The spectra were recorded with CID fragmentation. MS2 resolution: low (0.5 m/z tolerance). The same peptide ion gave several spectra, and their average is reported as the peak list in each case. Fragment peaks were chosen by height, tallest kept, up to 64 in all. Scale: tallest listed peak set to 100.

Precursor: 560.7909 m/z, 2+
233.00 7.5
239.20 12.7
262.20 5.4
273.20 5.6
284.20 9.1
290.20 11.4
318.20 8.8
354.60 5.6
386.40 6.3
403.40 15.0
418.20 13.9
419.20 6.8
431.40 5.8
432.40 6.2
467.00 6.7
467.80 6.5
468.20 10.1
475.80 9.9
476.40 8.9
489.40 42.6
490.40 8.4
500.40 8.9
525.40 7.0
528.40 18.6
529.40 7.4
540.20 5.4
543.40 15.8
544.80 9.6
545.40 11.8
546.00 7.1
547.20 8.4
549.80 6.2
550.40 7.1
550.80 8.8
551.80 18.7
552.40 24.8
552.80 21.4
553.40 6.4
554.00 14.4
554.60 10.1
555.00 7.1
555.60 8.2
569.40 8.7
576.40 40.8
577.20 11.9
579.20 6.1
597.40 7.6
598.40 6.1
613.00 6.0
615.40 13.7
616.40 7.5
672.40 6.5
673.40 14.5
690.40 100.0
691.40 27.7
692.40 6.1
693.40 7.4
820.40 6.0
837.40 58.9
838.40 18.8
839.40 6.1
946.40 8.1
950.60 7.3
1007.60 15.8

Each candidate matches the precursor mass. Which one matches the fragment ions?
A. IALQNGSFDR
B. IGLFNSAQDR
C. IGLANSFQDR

Candidate B.

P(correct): 99%
Assigned peaks: y2-NH3 273.20; b3 284.20; y2 290.20; a4 403.40; y3 418.20; b4 431.40; y8 2+ 475.80; y4 489.40; y4 13C 490.40; b5-NH3 528.40; b5-NH3 13C 529.40; b5 545.40; precursor-H2O 2+ 551.80; y5 576.40; b6-NH3 615.40; y6-H2O 672.40; y6-NH3 673.40; y6 690.40; y6 13C 691.40; y7-NH3 820.40; y7 837.40; y7 13C 838.40; b9 946.40; y8 950.60; y9 1007.60